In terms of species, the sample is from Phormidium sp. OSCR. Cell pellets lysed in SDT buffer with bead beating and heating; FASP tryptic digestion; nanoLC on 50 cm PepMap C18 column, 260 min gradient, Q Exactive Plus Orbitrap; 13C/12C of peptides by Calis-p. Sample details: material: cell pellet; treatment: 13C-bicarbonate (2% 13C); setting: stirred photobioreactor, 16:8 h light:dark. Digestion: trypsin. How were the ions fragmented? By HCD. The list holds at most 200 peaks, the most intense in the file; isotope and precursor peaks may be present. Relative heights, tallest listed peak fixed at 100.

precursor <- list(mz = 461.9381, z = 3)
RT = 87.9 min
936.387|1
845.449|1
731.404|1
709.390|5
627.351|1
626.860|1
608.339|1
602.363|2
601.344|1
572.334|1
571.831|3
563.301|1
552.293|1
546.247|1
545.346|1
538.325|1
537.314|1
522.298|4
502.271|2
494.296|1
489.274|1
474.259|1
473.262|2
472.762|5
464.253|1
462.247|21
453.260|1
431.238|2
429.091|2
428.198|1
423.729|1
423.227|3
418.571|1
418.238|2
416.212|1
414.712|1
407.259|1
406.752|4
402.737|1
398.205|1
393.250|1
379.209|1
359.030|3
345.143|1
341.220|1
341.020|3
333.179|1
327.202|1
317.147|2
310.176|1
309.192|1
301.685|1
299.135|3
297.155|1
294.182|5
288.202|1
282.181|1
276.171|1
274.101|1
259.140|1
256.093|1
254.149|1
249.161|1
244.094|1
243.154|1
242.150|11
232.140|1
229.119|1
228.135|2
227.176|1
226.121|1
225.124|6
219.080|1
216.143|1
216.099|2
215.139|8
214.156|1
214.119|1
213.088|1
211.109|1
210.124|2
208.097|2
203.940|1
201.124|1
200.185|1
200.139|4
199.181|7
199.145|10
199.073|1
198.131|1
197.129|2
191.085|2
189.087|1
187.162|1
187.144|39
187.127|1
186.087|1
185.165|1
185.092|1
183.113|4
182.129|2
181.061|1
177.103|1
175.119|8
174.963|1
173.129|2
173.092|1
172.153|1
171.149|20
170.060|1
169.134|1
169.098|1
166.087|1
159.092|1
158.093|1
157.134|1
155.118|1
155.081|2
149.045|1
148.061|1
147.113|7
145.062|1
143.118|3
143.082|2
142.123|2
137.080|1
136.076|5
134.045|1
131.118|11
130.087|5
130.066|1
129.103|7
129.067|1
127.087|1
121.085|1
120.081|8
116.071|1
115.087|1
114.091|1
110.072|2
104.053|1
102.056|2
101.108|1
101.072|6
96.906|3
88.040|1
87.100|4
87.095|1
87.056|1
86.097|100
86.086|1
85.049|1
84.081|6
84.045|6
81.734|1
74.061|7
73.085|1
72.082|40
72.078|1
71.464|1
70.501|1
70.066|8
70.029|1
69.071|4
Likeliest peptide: IQVVVNELRGEK - confident
Mods: none
Monoisotopic mass: 1382.7882 Da
Precursor error: +3.1 ppm
Share of listed intensity explained: 55%
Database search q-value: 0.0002
Neutral mass: 1382.792 Da
Stretches of unproven order: I1-Q2, G10-E11
Labelled peaks: {"72.082": "immonium V", "73.085": "immonium V isotope", "74.061": "y1 2+", "84.045": "immonium E-H2O", "84.081": "immonium K-NH3", "85.049": "immonium E-H2O isotope", "86.097": "immonium L/I", "87.056": "immonium N", "87.100": "immonium L/I isotope", "101.072": "immonium Q", "101.108": "immonium K", "102.056": "immonium E", "129.103": "y1-H2O", "130.087": "y1-NH3", "147.113": "y1", "171.149": "VV-CO internal", "172.153": "VV-CO internal isotope", "199.145": "VV internal", "200.139": "QV-CO internal", "214.119": "VN internal", "214.156": "a2", "216.099": "NE-CO internal", "225.124": "b2-NH3", "228.135": "QV internal", "242.150": "b2", "243.154": "b2 isotope", "244.094": "NE internal", "301.685": "y5 2+", "327.202": "QVV internal", "333.179": "y3", "341.220": "b3", "414.712": "y7-NH3 2+", "423.227": "y7 2+", "423.729": "y7 2+ isotope", "464.253": "y8-NH3 2+", "472.762": "y8 2+", "473.262": "y8 2+ isotope", "489.274": "y4", "522.298": "y9 2+", "571.831": "y10 2+", "572.334": "y10 2+ isotope", "602.363": "y5", "626.860": "y11-H2O 2+", "627.351": "y11-NH3 2+", "731.404": "y6", "845.449": "y7"}
Probably mixed in: TLTNTVFK/2 at m/z 462.26, with b2 215.139, y2 294.182, y3 393.250, y4 494.296, y5 608.339, y6 709.390